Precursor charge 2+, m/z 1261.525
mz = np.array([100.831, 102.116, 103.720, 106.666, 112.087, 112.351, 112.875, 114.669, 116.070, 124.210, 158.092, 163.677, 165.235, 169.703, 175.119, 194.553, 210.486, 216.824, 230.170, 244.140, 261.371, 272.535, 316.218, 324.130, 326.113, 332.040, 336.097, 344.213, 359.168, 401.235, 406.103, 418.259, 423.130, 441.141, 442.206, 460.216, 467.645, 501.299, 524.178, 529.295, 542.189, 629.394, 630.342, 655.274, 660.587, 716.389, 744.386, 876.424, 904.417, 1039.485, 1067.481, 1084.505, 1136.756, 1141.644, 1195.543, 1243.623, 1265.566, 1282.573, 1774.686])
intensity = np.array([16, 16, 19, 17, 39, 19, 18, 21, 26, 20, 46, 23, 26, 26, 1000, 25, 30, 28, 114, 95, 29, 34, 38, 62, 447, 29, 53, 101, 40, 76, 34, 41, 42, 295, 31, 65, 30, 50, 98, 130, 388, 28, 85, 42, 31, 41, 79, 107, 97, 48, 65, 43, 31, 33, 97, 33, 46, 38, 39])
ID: (+229.16)-NGQTNC(+57.02)YQSYSTM(+15.99)SITDC(+47.98)R (good)
Mods: a TMT 6/10/11-plex tag on the N-terminus, carbamidomethylation on C6, oxidation on M13 and trioxidation on C18
Molecular formula: C96[13C]4H157N28[15N]O41S3
Matched intensity: 76%
Cleavages seen: 14 of 18
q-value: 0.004
Protein: Ribonuclease pancreatic (RNASE1, P61823)
Taxon: Bos taurus
Precursor neutral mass: 2521.035 Da
Order not fixed by the main ion series: Y10-S14
Annotated peaks: 175.119 is y1 +R, 326.113 is y2 +C(+47.98), 441.141 is y3 +D, 542.189 is y4 +T, 655.274 is y5 +I, 344.213 is b1 +(+229.16)-N, 401.235 is b2 +G, 529.295 is b3 +Q, 630.342 is b4 +T, 744.386 is b5 +N, 904.417 is b6 +C(+57.02), 1067.481 is b7 +Y, 1195.543 is b8 +Q, 1282.573 is b9 +S, 158.092 is y1-NH3, 423.130 is y3-H2O, 524.178 is y4-H2O, 316.218 is a1, 501.299 is a3, 716.389 is a5, 876.424 is a6, 1039.485 is a7, 112.087 is imm(R-NH3), 230.170 is cleaved tag

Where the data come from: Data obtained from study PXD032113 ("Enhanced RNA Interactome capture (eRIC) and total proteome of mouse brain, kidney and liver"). In terms of species, the sample is from Mus musculus. Sample details: strain: C57BL/6J; genotype: wild type. Digestion enzyme: trypsin. The measurements were made on Orbitrap Fusion Lumos.